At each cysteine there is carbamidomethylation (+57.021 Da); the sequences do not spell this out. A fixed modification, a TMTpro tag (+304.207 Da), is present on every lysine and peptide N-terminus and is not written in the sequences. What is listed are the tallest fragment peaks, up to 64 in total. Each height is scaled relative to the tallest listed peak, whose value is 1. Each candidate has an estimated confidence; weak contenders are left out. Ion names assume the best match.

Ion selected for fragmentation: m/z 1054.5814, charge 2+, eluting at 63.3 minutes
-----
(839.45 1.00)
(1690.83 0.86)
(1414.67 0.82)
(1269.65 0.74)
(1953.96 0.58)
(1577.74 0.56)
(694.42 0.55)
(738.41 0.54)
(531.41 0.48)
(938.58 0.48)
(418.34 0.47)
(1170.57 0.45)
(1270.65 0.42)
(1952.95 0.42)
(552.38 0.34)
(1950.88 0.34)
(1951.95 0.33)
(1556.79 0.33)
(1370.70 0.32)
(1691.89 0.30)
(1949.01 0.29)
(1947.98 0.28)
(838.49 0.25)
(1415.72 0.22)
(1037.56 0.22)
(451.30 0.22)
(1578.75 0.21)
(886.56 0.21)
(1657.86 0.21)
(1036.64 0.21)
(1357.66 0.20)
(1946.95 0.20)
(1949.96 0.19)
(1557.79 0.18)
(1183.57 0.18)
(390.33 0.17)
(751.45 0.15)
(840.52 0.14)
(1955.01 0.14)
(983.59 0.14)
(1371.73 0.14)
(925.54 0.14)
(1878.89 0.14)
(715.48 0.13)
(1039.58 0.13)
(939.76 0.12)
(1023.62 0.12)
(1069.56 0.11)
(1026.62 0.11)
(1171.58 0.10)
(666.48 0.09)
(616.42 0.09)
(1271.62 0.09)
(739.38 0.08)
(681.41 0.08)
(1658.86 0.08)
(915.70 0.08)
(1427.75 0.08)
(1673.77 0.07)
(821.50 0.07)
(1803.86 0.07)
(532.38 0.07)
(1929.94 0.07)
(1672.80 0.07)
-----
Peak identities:
* 839.45 = y5
* 1690.83 = y13
* 1414.67 = y11
* 1269.65 = b9
* 1577.74 = y12
* 694.42 = b3
* 738.41 = y4
* 531.41 = b2
* 938.58 = y6
* 418.34 = b1
* 1170.57 = b8
* 1270.65 = y9
* 552.38 = y2
* 1556.79 = b12
* 1370.70 = b10
* 1691.89 = y13 iso1
* 838.49 = b5
* 1415.72 = y11 iso1
* 451.30 = y1
* 1578.75 = y12 iso1
* 1657.86 = b13
* 1357.66 = y10
* 1557.79 = b12 iso1
* 1183.57 = y8
* 390.33 = a1
* 751.45 = b4
* 840.52 = y5 iso1
* 1371.73 = b10 iso1
* 925.54 = b6
* 1039.58 = b7
* 939.76 = y6 iso1
* 1069.56 = y7
* 1171.58 = b8 iso1
* 666.48 = a3
* 1271.62 = y9 iso1
* 739.38 = y4 iso1
* 681.41 = y3
* 1658.86 = b13 iso1
* 1427.75 = b11
* 1673.77 = y13-NH3
* 532.38 = b2 iso1
* 1672.80 = y13-H2O
Top candidate: ILYGSSNMVTGETK
Match confidence: 0.99
Mods: only the fixed ones; Formula: C80[13C]14H156N18[15N]4O29S; Theoretical neutral mass: 2107.1480 Da; Precursor error: +0.1 ppm; Explained intensity: 73%; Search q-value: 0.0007; Measured neutral mass: 2107.148 Da; Order not fixed by the main ion series: none

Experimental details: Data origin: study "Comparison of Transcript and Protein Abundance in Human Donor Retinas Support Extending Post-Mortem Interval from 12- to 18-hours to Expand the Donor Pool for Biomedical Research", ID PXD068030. Species: Homo sapiens. Cleavage enzyme: trypsin. Note that the data were acquired on Orbitrap Eclipse with CID fragmentation. Low-resolution MS/MS; allow 0.5 m/z on fragment masses.